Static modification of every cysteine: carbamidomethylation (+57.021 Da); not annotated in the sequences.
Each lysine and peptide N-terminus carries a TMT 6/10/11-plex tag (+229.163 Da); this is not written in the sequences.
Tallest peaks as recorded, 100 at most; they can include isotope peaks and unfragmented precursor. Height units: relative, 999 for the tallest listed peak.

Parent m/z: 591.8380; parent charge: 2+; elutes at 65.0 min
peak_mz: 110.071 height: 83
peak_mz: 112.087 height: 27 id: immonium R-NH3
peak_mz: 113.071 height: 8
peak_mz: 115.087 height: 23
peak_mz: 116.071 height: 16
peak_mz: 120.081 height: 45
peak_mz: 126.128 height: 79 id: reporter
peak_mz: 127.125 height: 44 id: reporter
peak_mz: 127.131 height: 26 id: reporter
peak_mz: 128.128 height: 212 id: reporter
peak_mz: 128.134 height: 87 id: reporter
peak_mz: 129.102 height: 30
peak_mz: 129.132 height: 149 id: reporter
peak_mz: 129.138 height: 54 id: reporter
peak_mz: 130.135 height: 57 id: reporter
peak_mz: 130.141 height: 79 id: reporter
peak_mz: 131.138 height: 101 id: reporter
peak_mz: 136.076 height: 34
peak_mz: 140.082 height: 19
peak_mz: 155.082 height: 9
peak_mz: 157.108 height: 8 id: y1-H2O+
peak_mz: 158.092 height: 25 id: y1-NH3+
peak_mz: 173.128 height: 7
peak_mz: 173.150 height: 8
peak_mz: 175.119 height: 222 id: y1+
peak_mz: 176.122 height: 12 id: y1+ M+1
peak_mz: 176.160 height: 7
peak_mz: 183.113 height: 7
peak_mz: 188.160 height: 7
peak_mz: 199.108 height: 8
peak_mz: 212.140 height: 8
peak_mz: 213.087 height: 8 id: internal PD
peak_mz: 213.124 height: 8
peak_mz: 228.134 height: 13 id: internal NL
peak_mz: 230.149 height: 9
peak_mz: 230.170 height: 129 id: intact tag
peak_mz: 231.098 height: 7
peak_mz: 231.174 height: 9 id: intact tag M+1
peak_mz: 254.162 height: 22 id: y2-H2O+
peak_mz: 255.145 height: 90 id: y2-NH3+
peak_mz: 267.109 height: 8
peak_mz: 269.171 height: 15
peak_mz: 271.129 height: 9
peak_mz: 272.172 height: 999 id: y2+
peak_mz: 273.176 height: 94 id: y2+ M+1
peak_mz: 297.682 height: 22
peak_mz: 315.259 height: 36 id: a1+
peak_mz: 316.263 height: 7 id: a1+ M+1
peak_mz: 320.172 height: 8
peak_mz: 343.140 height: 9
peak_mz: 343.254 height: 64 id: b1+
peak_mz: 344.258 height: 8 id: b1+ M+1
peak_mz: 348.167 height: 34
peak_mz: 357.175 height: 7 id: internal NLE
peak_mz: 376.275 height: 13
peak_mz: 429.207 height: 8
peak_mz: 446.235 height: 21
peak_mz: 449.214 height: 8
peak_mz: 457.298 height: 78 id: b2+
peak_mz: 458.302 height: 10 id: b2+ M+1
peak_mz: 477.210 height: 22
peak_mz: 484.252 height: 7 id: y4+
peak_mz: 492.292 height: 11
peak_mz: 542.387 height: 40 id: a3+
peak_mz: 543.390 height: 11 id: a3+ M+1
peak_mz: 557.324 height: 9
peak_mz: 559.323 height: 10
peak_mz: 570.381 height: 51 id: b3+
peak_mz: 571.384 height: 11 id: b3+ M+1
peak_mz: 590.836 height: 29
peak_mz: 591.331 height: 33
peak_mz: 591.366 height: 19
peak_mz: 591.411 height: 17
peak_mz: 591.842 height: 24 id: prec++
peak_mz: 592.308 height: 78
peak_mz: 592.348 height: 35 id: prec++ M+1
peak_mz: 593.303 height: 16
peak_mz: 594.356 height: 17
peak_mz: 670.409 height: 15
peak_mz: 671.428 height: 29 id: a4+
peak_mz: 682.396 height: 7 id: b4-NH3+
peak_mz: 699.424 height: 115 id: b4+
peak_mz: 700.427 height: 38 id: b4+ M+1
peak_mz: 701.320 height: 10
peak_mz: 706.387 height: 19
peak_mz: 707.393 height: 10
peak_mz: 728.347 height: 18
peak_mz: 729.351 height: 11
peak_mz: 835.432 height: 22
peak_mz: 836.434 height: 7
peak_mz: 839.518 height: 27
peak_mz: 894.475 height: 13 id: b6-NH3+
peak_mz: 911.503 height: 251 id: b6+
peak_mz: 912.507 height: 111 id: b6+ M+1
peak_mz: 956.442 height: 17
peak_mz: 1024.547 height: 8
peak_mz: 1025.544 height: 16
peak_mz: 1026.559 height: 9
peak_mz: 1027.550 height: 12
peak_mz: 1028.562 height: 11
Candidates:
1) LNLEPDPR	99%
PTMs: only the fixed ones | Formula: C49[13C]4H88N13[15N]O16 | Calculated mass: 1181.6607 Da | Error: +0.6 ppm | Intensity explained: 78% | Backbone bonds with an ion: 6 of 7

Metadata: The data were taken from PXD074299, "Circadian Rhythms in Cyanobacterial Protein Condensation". Organism of origin: Synechococcus elongatus PCC 7942 = FACHB-805. Conditions of this sample: strain: PCC 7942; time: dawn; extract: soluble supernatant fraction. Digestion was done with trypsin. Recorded with HCD fragmentation (instrument: Orbitrap Fusion Lumos).